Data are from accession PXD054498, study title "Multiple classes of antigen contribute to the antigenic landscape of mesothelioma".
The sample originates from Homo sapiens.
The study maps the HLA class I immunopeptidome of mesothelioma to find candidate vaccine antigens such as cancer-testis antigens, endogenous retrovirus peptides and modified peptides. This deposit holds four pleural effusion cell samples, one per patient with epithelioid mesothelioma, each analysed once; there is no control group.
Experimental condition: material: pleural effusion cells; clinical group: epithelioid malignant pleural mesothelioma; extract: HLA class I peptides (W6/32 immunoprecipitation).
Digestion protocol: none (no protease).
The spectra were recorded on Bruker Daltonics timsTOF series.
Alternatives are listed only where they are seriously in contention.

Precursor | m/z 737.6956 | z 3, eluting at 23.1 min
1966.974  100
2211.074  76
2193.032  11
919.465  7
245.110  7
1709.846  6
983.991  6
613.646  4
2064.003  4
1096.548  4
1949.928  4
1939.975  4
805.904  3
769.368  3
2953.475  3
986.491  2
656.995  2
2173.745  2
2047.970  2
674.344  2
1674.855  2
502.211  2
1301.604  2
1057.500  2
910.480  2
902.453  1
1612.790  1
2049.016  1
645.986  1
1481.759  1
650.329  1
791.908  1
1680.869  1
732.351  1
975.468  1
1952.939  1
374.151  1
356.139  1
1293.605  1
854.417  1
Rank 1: YPGKIDVHWTRAGEVQEPE
Match confidence: secure, 99%
Could also be: none
Modifications: none
Theoretical neutral mass: 2210.0756 Da
Share of listed intensity explained: 83%
Cleavages seen: 10 of 18
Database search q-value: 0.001
Source protein: Zinc-alpha-2-glycoprotein (AZGP1, P25311)
Location: 231-249
Species: Homo sapiens
Residues the ladder does not order: P2-D6, V7-H8, T10-G13
Peak labels: y2 (245.11); y3 (374.15); y4 (502.21); y11 (1301.60); y13++ (769.37); y18 (2047.97); b6 (674.34); b8 (910.48); b9 (1096.55); b13 (1481.76); b14++ (805.90); b15 (1709.85); b16++ (919.47); b17 (1966.97); b17++ (983.99); b18 (2064.00); y3-H2O (356.14); b17-NH3 (1949.93); b17-NH3++ (975.47); precursor (2211.07)